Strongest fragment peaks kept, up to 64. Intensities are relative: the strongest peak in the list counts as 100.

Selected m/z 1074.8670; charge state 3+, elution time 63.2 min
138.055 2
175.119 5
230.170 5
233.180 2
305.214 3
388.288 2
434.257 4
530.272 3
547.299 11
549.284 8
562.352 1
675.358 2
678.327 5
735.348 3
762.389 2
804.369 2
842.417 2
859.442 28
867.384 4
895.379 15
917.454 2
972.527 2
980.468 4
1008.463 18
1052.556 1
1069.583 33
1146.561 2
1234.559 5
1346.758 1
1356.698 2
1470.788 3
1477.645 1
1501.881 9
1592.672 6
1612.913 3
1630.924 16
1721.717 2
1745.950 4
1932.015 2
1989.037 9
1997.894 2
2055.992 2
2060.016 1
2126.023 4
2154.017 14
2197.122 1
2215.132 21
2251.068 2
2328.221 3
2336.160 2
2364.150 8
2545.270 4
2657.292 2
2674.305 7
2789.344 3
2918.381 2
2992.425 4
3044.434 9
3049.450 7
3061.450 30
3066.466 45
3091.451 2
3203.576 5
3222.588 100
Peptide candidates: {"[TMTpro]-EDEGC[Carbamidomethyl]LPEGGEDEK[TMTpro]PLPSQPFQR": "confident"}
Modifications: a TMTpro tag on the N-terminus, carbamidomethylation on C5 and a TMTpro tag on K14; Calculated mass: 3221.5796 Da; Intensity explained: 74%; Bond coverage: 18 of 22; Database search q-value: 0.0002; Species: Rattus norvegicus; Observed mass: 3221.579 Da; Order not shown by the fragments: P7-E8, G10-E11, P20-Q22
Peak identities:
mz,ion
3222.588,prec
1069.583,y9
859.442,y7
2215.132,y17
1008.463,b6
1630.924,y11
895.379,b5
2154.017,b14
547.299,y4
1989.037,y15
1501.881,y10
549.284,b2
2364.150,b16
2674.305,y21
1592.672,b12
678.327,b3
175.119,y1
1234.559,b8
980.468,a6
1745.950,y12
434.257,b1
2545.270,y20
2126.023,a14
867.384,a5
305.214,cleaved tag
2328.221,y18
2789.344,y22
530.272,y4-NH3
735.348,b4
1612.913,y11-H2O
1721.717,b13
675.358,y5
842.417,y7-NH3
2336.160,a16
972.527,y8
762.389,y6
2657.292,y21-NH3
1932.015,y14
2251.068,b15
1477.645,b11
1052.556,y9-NH3
562.352,internal-EK[TMTpro]
2197.122,y17-H2O

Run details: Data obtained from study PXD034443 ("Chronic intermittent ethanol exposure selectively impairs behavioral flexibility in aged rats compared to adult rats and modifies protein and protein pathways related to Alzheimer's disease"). organism=Rattus norvegicus. Experimental condition: material: hippocampus; time: young adult (8 weeks old at start); tmt mix: ethanol gavage and water gavage rats; fraction: 10. The digesting enzyme was trypsin. Instrument used: Q Exactive HF.